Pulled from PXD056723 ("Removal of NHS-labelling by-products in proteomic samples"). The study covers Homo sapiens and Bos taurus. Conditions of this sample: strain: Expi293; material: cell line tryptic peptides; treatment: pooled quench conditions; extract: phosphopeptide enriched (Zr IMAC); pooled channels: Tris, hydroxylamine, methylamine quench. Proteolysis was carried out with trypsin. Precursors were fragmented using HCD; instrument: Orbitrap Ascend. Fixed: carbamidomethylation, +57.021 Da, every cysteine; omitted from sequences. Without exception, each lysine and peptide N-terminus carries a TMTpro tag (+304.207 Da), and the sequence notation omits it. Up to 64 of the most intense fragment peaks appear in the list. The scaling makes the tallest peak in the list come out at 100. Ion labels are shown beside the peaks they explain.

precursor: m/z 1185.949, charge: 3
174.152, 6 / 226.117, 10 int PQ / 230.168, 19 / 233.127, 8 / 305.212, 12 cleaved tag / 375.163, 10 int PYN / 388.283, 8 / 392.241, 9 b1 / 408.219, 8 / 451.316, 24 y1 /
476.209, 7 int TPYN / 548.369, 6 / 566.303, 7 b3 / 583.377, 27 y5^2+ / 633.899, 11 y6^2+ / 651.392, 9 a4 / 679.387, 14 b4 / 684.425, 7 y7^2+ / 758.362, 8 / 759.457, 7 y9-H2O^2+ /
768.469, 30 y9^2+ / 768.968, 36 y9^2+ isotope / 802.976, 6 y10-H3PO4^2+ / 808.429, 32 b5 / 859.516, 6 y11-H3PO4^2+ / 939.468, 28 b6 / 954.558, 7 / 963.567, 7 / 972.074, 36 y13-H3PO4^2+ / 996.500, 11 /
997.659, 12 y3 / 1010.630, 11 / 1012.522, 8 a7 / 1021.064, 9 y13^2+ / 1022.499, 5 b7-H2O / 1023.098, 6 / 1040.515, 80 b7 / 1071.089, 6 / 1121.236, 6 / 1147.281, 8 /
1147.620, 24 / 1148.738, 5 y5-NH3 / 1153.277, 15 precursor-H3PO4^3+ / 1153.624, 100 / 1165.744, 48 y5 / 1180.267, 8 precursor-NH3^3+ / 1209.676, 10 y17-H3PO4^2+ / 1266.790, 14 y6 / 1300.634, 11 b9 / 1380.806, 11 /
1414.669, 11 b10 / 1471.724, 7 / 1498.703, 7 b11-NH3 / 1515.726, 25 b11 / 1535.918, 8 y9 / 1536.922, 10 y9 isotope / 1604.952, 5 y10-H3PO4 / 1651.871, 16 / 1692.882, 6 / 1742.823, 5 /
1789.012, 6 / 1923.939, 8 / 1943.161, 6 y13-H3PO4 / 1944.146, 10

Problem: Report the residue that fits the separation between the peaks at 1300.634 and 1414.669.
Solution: Spacing 114.035 -> asparagine (N), residue mass 114.043.

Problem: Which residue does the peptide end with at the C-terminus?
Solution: Lysine, symbol K.

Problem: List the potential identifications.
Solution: SSSLEMTPYNTPQLS[+79.9663]PATTPANKK
Probability correct: 0.99

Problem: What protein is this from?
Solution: GTPase-activating protein and VPS9 domain-containing protein 1 (GAPVD1, Q14C86, Homo sapiens), residues 452 to 475.